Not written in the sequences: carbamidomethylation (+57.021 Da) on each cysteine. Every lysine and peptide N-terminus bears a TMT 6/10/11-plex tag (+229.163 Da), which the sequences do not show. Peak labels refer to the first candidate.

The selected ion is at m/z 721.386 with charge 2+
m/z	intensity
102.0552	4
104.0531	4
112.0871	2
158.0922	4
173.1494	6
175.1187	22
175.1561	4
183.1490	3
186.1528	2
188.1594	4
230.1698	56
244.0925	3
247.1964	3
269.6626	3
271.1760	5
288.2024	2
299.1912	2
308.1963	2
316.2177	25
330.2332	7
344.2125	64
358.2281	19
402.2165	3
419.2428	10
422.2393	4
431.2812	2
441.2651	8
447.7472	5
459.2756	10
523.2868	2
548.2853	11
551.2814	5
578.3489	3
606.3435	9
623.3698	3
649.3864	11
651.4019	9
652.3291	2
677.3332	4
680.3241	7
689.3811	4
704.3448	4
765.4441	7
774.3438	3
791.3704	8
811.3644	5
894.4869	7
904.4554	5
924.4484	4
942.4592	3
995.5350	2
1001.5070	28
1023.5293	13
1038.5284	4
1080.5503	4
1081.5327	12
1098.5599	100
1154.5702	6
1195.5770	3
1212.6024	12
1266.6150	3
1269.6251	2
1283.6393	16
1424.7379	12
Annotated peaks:
mz,ion
175.1187,y1
288.2024,y2
419.2428,y3
548.2853,y4
677.3332,y5
791.3704,y6
904.4554,y7
1001.5070,y8
1098.5599,y9
344.2125,b1
441.2651,b2
651.4019,b4
765.4441,b5
894.4869,b6
1023.5293,b7
1154.5702,b8
158.0922,y1-NH3
271.1760,y2-NH3
402.2165,y3-NH3
774.3438,y6-NH3
1080.5503,y9-H2O
1081.5327,y9-NH3
316.2177,a1
995.5350,a7
244.0925,int. NE
308.1963,int. PPI
422.2393,int. PPIN
551.2814,int. PPINE
680.3241,int. PPINEE
102.0552,immonium E
104.0531,immonium M
112.0871,immonium R-NH3
230.1698,whole tag
Likeliest peptide: NPPINEEMLR - confident
PTMs: only the fixed ones
Bonds covered: 9 of 9
Protein match: UPF0154 protein SAV1343 (SAV1343, P67290)
Protein's organism: Staphylococcus aureus
Observed mass: 1440.757 Da
Order not fixed by the main ion series: none

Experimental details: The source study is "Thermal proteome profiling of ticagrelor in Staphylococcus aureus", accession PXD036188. Organism: Staphylococcus aureus. Recorded for this sample: tmt mix: ticagrelor doses and temperatures (2D thermal proteome profiling). The protease here was trypsin. What were the spectra measured on? Q Exactive.